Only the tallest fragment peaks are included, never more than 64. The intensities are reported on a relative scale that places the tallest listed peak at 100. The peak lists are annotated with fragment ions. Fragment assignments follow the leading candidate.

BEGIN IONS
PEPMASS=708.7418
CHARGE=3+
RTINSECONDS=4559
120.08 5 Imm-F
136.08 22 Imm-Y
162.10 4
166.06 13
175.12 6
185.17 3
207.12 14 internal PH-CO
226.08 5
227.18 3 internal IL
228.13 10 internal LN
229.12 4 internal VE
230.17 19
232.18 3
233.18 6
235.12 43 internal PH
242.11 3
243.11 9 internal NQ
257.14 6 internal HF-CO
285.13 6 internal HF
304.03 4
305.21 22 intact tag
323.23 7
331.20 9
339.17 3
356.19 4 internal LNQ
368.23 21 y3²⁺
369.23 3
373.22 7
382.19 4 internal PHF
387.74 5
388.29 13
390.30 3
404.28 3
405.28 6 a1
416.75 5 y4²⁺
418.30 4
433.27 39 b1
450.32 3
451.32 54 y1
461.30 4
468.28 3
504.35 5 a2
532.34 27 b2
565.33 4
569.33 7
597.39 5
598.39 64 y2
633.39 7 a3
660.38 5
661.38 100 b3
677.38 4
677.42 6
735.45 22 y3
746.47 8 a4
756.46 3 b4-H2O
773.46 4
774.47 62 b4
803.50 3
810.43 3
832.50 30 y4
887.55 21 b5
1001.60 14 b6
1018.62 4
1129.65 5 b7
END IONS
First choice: [TMTpro]-QVEILNQYPHFK[TMTpro] (99%)
Mods: a TMTpro tag on the N-terminus and a TMTpro tag on K12
Theoretical neutral mass: 2123.2025 Da
Error: +0.5 ppm
Intensity explained: 78%

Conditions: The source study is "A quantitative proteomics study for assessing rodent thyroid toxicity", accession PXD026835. Sample from Rattus norvegicus. Sample conditions: strain: Wistar (RjHan:WI), male; material: liver; fraction: 1. Protease used: trypsin. Fragmentation by HCD; spectra measured on Q Exactive HF.